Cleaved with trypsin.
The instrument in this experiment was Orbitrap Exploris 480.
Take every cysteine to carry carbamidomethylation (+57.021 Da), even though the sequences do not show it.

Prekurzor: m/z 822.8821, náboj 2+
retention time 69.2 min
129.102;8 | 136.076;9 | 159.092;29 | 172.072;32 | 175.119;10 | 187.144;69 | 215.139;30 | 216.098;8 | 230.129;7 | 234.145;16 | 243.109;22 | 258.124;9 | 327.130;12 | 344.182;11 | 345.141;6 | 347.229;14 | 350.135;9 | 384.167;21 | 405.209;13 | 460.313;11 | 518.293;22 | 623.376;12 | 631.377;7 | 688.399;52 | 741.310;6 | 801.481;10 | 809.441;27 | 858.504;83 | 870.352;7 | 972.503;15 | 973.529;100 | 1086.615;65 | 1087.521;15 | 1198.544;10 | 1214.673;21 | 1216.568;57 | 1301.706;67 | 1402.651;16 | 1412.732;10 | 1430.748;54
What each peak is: y1-H2O (129.102), immonium Y (136.076), immonium W (159.092), b2 (172.072), y2 (234.145), b3 (243.109), y3 (347.229), int. YGE (350.135), y4 (460.313), y5 (623.376), y7 (809.441), y8 (972.503), y9 (1087.521), y10 (1216.568), y11 (1402.651)
Matches: {"GNAWEDYGEYLLSK": "very high"}
Modified residues: none | Monoisotopic mass: 1643.7468 Da | Precursor error: +1.8 ppm | Share of listed intensity explained: 29% | Bond coverage: 10 of 13 | Measured neutral mass: 1643.750 Da | Order not shown by the fragments: G1-N2, G8-E9, S13-K14